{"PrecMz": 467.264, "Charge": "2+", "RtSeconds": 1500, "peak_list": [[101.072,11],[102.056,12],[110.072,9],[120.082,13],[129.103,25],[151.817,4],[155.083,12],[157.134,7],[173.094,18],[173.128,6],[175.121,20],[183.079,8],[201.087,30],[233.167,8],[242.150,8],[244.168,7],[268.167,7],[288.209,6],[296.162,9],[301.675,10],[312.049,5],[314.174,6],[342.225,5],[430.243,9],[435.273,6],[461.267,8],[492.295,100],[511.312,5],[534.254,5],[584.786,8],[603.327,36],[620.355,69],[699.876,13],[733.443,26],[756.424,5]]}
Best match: EALQGFLR
Reliability: 0.99
Modifications: none | Monoisotopic mass: 932.5080 Da | Cleavages seen: 6 of 7 | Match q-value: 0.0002 | Source protein: Pyridoxamine 5'-phosphate oxidase (DEACI_1155, A0A8S0WWX2) | Order not shown by the fragments: E1-A2
Marked peaks: 101.072 is immonium Q, 102.056 is a(1), 120.082 is immonium F, 173.094 is a(2), 175.121 is y(1), 183.079 is b(2)-H2O, 201.087 is b(2), 242.150 is int. LQ, 288.209 is y(2), 296.162 is b(3)-H2O, 314.174 is b(3), 435.273 is y(3), 492.295 is y(4), 603.327 is y(5)-NH3, 620.355 is y(5), 733.443 is y(6)

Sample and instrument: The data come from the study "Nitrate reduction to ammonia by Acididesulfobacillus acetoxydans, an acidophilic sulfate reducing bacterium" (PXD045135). The sample material stems from Acididesulfobacillus acetoxydans. Sample conditions: strain: DSM 29876; material: cells; medium: anoxic basal medium with glycerol and yeast extract; time: mid-exponential phase; treatment: sulfate as electron acceptor (20 mM sulfate). Protein digestion was performed with trypsin. Instrument and fragmentation method: Orbitrap Exploris 480, HCD.